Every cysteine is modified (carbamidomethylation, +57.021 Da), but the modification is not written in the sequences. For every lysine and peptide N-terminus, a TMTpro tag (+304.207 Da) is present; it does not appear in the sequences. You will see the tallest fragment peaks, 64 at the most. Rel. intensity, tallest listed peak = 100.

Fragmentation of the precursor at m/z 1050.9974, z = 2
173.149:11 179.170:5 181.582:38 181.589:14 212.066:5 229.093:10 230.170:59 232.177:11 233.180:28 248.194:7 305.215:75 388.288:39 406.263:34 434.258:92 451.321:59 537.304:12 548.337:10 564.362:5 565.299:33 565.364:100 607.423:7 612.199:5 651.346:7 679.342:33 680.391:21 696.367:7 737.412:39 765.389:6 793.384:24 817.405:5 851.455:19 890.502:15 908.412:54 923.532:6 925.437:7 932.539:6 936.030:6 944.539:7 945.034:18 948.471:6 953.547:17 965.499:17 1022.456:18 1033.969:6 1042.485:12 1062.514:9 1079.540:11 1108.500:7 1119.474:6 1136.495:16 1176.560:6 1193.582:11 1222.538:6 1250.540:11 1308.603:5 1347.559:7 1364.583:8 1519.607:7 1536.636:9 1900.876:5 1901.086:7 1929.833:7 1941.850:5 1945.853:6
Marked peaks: 565.364 = y2, 434.258 = b1, 305.215 = cleaved tag, 451.321 = y1, 908.412 = b5, 737.412 = y4, 406.263 = a1, 565.299 = b2, 679.342 = b3, 793.384 = b4, 680.391 = y3, 851.455 = y5, 1022.456 = b6, 965.499 = y6, 1136.495 = b7, 1042.485 = precursor-NH3++, 537.304 = a2, 1250.540 = b8, 1193.582 = y8, 1079.540 = y7, 229.093 = internal NN, 548.337 = y2-NH3, 1536.636 = b11, 1062.514 = y7-NH3, 1364.583 = b9, 1347.559 = b9-NH3, 1519.607 = b11-NH3, 651.346 = a3, 1108.500 = a7, 765.389 = a4, 948.471 = y6-NH3, 1176.560 = y8-NH3, 1222.538 = a8, 1119.474 = b7-NH3, 1308.603 = y9
Putative peptide: EMNNDNNNNGDNK - 99%
Mods: only the fixed ones; Calculated monoisotopic mass: 2099.9787 Da; Intensity explained: 69%; From protein: RNA helicase (PF3D7_0209800, Q9TY94); Protein positions: 130-142; Organism: Plasmodium falciparum; Residues the ladder does not order: none

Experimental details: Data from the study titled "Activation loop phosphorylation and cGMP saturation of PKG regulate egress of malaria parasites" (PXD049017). This one is from Plasmodium falciparum 3D7. The sample: strain: 3D7; material: schizonts; treatment: compound 2 for 2 h then washout for 15 min; extract: phosphopeptides (SMOAC TiO2 and Fe-NTA), high pH reversed-phase fraction; tmt mix: PKG-GFP control, pkg T695A and pkg T695E lines (rapamycin treated), 3 biological x 2 technical replicates; fraction: 4. Proteolytic enzyme: trypsin. Acquisition: HCD on Orbitrap Eclipse.